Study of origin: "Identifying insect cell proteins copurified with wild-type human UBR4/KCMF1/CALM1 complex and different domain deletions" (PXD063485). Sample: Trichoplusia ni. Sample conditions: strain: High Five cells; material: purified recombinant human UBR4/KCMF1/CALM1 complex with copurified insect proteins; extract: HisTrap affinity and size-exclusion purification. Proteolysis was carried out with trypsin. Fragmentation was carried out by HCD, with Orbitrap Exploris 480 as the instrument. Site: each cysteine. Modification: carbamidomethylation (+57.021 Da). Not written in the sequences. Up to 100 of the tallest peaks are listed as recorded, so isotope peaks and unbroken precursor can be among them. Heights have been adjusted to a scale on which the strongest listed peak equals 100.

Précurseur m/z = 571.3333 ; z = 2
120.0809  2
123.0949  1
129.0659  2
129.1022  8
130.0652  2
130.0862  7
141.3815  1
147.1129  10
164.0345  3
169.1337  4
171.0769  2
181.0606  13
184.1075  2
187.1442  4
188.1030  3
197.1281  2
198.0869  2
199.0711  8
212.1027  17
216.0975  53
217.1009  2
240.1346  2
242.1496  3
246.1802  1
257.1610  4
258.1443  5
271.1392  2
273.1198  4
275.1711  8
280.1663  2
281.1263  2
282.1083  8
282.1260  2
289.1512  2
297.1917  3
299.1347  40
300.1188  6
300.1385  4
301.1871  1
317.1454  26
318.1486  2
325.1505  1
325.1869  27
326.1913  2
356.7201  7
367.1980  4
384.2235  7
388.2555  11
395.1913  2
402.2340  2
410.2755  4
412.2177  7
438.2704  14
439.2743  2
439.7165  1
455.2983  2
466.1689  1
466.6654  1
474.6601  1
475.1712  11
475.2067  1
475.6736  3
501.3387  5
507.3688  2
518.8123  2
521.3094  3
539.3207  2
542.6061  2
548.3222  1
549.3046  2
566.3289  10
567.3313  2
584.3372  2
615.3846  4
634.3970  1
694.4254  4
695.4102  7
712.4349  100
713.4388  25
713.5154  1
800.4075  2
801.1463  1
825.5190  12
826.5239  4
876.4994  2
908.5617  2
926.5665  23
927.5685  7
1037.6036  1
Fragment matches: 147.1129 y1, 275.1711 y2, 388.2555 y3, 501.3387 y4, 615.3846 y5, 712.4349 y6, 356.7201 y6 2+, 825.5190 y7, 926.5665 y8, 216.0975 b2, 317.1454 b3, 129.1022 y1-H2O, 130.0862 y1-NH3, 257.1610 y2-H2O, 258.1443 y2-NH3, 695.4102 y6-NH3, 908.5617 y8-H2O, 1037.6036 y9-NH3, 518.8123 y9-H2O 2+, 198.0869 b2-H2O, 199.0711 b2-NH3, 299.1347 b3-H2O, 300.1188 b3-NH3, 412.2177 b4-H2O, 188.1030 a2, 289.1512 a3, 184.1075 internal-PN-CO, 212.1027 internal-PN, 242.1496 internal-LQ, 325.1869 internal-IPN, 438.2704 internal-IPNI, 566.3289 internal-PNILQ, 217.1009 b2 13C, 300.1385 b3-H2O 13C, 318.1486 b3 13C, 326.1913 internal-IPN 13C, 439.2743 internal-IPNI 13C, 567.3313 internal-PNILQ 13C, 713.4388 y6 13C, 826.5239 y7 13C, 927.5685 y8 13C
Best candidate: SQTIPNILQK [0.99]
Modifications: none
Share of listed intensity explained: 79%
Cleavages seen: 8 of 9
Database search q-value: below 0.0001
Taxon: Trichoplusia ni
Precursor neutral mass: 1140.652 Da
Order taken from the database: S1-Q2